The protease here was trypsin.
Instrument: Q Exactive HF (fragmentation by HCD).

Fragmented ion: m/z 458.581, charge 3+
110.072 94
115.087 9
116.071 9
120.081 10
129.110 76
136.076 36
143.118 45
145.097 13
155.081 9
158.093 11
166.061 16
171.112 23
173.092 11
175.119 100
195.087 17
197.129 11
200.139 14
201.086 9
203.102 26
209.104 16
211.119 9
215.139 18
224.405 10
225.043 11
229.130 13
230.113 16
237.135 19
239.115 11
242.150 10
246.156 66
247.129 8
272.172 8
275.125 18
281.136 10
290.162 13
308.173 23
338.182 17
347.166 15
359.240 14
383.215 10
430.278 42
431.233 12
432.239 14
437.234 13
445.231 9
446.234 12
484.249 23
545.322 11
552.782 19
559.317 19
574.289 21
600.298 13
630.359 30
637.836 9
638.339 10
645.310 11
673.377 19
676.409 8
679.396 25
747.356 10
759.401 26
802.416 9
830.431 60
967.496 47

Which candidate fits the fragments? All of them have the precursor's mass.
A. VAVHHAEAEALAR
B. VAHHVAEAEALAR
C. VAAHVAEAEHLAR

The answer is A. Matched b and y ion counts: 14 for A, 12 for B and 6 for C.

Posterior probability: 99%
Identified fragments: 110.07 is immonium H; 143.12 is a(2); 158.09 is y(1)-17; 171.11 is b(2); 173.09 is internal-AE-28; 175.12 is y(1); 201.09 is internal-AE; 209.10 is internal-HA; 229.13 is y(2)-17; 237.14 is internal-VH; 246.16 is y(2); 247.13 is internal-HH-28; 275.13 is internal-HH; 308.17 is b(6)^2; 359.24 is y(3); 430.28 is y(4); 445.23 is internal-AVHH; 484.25 is y(9)^2; 552.78 is y(10)^2; 559.32 is y(5); 630.36 is y(6); 637.84 is y(12)^2; 638.34 is y(12)^2 iso1; 759.40 is y(7); 830.43 is y(8); 967.50 is y(9)